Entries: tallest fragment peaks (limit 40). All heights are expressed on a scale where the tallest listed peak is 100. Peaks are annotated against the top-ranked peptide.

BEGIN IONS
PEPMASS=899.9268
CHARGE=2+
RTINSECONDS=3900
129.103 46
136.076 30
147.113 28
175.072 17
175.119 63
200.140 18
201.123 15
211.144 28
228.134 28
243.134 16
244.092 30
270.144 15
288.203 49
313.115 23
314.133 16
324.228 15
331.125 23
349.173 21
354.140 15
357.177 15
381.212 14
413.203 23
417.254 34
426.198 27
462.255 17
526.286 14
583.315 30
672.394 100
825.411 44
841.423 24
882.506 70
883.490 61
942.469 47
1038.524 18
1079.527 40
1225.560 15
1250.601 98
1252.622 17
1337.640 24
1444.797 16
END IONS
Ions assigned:
129.103 → y1-H2O
147.113 → y1
175.072 → b2
244.092 → b3-H2O
331.125 → b4-H2O
381.212 → y3
413.203 → int LSPD
426.198 → int PDNV
583.315 → y5
825.411 → y7
1038.524 → y9
1250.601 → y11
1337.640 → y12
Rank 1: SSSSLSPDNVNQTTSFK 99%
Modified residues: none; Theoretical neutral mass: 1797.8381 Da; Precursor error: +0.5 ppm; Matched intensity: 34%; Cleavages seen: 8 of 16; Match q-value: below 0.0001; Order not shown by the fragments: S3-L5, P7-D8, N9-V10, N11-Q12, S15-F16

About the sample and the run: The origin of the sample is Schistosoma mansoni. Sample conditions: material: male head; time: adult, 45 days after mouse infection; sex: male. Enzyme: trypsin.